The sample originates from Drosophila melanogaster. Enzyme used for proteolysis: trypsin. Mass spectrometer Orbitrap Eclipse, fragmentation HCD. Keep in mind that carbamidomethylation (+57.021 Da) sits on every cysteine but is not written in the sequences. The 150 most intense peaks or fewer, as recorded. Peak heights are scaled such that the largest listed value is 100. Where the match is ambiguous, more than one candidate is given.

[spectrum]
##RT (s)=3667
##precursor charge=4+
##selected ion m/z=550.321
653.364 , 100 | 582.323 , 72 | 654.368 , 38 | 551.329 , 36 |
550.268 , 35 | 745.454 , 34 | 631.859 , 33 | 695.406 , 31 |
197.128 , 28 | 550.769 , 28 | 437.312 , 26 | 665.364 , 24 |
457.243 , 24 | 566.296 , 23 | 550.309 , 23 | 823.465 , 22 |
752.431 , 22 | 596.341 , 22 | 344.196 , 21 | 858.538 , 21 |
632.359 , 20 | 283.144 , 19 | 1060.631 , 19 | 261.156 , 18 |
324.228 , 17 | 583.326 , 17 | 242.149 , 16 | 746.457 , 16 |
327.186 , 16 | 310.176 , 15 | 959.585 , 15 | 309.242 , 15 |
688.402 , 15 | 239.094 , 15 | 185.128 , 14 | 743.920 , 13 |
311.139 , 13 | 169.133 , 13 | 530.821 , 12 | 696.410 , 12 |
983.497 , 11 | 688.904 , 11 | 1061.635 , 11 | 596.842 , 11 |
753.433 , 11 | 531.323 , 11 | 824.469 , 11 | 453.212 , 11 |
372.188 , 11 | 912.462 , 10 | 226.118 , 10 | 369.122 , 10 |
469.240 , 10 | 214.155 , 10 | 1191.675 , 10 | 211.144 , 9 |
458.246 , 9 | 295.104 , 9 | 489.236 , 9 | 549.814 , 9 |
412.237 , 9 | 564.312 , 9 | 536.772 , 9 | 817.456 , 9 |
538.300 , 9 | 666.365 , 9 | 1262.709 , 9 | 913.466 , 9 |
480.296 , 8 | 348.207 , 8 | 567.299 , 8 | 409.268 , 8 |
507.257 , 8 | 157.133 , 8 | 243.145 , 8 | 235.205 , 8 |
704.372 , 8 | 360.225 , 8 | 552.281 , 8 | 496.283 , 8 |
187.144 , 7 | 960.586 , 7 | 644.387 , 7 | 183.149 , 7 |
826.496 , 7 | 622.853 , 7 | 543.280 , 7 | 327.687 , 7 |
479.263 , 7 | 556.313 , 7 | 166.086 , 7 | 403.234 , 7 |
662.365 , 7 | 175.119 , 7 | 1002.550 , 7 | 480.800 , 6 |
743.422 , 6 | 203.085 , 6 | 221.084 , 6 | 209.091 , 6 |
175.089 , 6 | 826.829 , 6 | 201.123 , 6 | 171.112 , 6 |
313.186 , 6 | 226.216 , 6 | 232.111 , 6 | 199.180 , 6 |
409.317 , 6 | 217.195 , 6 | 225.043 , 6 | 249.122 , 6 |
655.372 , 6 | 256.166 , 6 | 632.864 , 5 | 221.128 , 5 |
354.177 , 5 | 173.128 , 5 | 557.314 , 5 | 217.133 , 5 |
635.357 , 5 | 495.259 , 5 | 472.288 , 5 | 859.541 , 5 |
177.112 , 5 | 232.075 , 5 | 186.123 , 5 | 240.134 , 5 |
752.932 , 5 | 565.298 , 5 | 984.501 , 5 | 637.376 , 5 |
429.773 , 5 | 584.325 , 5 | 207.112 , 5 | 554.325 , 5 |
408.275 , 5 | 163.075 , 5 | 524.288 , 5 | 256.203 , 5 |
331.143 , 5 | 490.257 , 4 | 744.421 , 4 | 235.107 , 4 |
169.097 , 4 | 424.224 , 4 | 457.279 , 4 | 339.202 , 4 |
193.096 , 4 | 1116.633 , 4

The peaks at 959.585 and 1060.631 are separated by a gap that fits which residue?
For a gap of 101.046, the match is threonine (T), with residue mass 101.048.

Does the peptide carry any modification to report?
None.

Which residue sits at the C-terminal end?
The residue is lysine (K).

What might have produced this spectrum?
NKEPLIQIAMTTLGSKIVNK - firm, 99%

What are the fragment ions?
157.133 is int(IA-CO), 171.112 is int(LG), 175.089 is int(AM-CO), 183.149 is int(PL-CO), 185.128 is int(IA), 203.085 is int(AM), 211.144 is int(PL), 214.155 is int(IQ-CO), 226.118 is b2-NH3, 242.149 is int(IQ), 243.145 is b2, 261.156 is y2, 313.186 is int(QIA), 324.228 is int(PLI), 339.202 is b6-H2O++, 344.196 is a3, 348.207 is b6++, 354.177 is b3-H2O, 360.225 is y3, 372.188 is b3, 403.234 is b7-H2O++, 412.237 is b7++, 429.773 is y8++, 469.240 is b4, 480.296 is y9++, 480.800 is y9++ M+1, 530.821 is y10++, 531.323 is y10++ M+1, 554.325 is a5, 564.312 is b5-H2O, 565.298 is b5-NH3, 582.323 is b5, 583.326 is b5 M+1, 584.325 is b5 M+2, 596.341 is y11++, 596.842 is y11++ M+1, 622.853 is y12-H2O++, 631.859 is y12++, 632.359 is y12++ M+1, 632.864 is y12++ M+2, 688.402 is y13++, 688.904 is y13++ M+1, 695.406 is b6, 696.410 is b6 M+1, 743.422 is y14-H2O++, 743.920 is y14-NH3++, 744.421 is y14-NH3++ M+1, 745.454 is y7, 746.457 is y7 M+1, 752.431 is y14++, 752.932 is y14++ M+1, 823.465 is b7, 824.469 is b7 M+1, 858.538 is y8, 859.541 is y8 M+1, 959.585 is y9, 960.586 is y9 M+1, 1060.631 is y10, 1061.635 is y10 M+1, 1191.675 is y11, 1262.709 is y12

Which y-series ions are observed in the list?
y2, y3, y7, y8, y9, y10, y11, y12, y13 and y14.